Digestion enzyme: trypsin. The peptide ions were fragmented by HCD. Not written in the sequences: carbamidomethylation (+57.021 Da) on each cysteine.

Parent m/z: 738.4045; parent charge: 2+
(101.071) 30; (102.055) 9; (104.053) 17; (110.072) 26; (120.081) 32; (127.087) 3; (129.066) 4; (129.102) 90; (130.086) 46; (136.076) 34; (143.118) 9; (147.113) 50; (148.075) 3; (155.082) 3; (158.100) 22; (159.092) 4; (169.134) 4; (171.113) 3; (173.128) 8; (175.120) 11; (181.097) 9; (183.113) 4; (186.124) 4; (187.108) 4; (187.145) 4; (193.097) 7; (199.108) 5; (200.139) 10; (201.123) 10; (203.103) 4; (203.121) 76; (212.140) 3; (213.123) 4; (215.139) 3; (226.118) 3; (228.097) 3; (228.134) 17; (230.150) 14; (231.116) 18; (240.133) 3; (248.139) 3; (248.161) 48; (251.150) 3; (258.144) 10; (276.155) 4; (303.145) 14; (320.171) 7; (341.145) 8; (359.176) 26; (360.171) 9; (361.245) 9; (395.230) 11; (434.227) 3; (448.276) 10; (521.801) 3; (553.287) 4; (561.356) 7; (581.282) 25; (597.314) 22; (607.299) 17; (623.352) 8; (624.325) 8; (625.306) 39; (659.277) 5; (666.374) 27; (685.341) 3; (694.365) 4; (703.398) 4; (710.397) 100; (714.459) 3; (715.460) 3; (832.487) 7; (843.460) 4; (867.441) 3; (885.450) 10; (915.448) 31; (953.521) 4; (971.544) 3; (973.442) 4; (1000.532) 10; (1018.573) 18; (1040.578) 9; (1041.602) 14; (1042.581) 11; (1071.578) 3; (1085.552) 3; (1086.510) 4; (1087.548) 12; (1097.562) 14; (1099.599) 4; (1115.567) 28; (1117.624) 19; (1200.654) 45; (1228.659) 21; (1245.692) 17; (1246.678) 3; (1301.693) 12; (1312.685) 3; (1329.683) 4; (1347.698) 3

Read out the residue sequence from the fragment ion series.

The neutral mass of the precursor (m/z 738.4045, 2+) is 1474.794 Da.

y series, read from the C-terminus, starting from water plus a proton (19.018):
y1 147.113: +128.095 = K
y2 248.161: +101.048 = T
y3 361.245: +113.084 = L/I
y4 448.276: +87.031 = S
y5 561.356: +113.080 = L/I
y7 832.487: +271.131 = a gap that may be D + R (this step gives no order)
y8 1018.573: +186.086 = W
y9 1117.624: +99.051 = V
y10 1245.692: +128.068 = Q
Last y -> MH+ (whole peptide): 230.11 = a gap that may be E + T, or M + V (this step gives no order)

b series from the N-terminal end, starting value H+ (1.007):
b2 231.116: +230.109 = a gap that may be E + T, or M + V (this step gives no order)
b3 359.176: +128.060 = Q
b? 915.448: +556.272 = an unread stretch
b? 1115.567: +200.119 = a gap that may be L/I + S, or T + V (this step gives no order)
b? 1228.659: +113.092 = L/I
MH+ - H2O - last b ion: 229.13 = a gap that may be K + T (this step gives no order)

What the steps support is [230.109]QVW[271.131]LSLTK; they leave the rest open. Mass does not tell L from I, so L stands for either.

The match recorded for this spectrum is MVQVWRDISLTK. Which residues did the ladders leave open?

The gap of 230.109 is MV, calculated 230.109.
The gap of 271.131 is RD, calculated 271.128.
The peptide's calculated mass is 1474.797 Da.

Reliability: 99%
Marked peaks: 147.11 (y1 +K), 248.16 (y2 +T), 361.25 (y3 +L), 448.28 (y4 +S), 561.36 (y5 +I), 832.49 (y7 +RD), 1018.57 (y8 +W), 1117.62 (y9 +V), 1245.69 (y10 +Q), 623.35 (y10++), 231.12 (b2 +MV), 359.18 (b3 +Q), 915.45 (b7), 1115.57 (b9 +IS), 1228.66 (b10 +L), 1329.68 (b11 +T), 129.10 (y1-H2O), 130.09 (y1-NH3), 230.15 (y2-H2O), 1097.56 (b9-H2O), 1312.69 (b11-NH3), 203.12 (a2), 1200.65 (a10), 101.07 (Imm-Q), 104.05 (Imm-M), 159.09 (Imm-W)